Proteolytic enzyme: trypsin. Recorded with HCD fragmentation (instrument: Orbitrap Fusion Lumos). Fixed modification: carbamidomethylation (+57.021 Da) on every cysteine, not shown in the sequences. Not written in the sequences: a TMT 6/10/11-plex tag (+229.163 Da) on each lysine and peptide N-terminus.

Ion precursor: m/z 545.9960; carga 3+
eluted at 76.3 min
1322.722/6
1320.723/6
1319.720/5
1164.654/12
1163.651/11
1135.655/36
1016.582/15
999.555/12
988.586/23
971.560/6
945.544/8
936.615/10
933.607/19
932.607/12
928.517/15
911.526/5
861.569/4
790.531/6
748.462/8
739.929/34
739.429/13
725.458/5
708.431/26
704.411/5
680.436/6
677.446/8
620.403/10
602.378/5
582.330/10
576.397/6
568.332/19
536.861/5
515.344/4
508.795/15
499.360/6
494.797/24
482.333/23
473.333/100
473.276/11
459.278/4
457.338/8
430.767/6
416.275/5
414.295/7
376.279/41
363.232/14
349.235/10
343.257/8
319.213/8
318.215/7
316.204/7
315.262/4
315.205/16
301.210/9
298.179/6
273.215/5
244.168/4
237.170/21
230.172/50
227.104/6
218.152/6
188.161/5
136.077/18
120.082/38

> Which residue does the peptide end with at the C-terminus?
K, lysine.

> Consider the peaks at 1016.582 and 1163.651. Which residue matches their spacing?
Difference 147.069, in line with phenylalanine (F) (residue mass 147.068).

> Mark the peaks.
376.279 is y1 | 473.333 is y2 | 237.170 is y2++ | 620.403 is y3 | 748.462 is y5 | 911.526 is y6 | 343.257 is b1 | 499.360 is b2 | 725.458 is b4 | 363.232 is b4++ | 945.544 is b6 | 473.276 is b6++ | 1016.582 is b7 | 508.795 is b7++ | 1163.651 is b8 | 582.330 is b8++ | 482.333 is b2-NH3 | 708.431 is b4-NH3 | 928.517 is b6-NH3 | 999.555 is b7-NH3 | 315.262 is a1 | 988.586 is a7 | 1135.655 is a8 | 227.104 is int PE | 120.082 is immonium F | 136.077 is immonium Y | 230.172 is whole tag | 1164.654 is b8 isotope

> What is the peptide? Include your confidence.
IRPEYGAFPK
Reliability: firm

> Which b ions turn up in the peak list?
b1, b2, b4, b6, b7 and b8.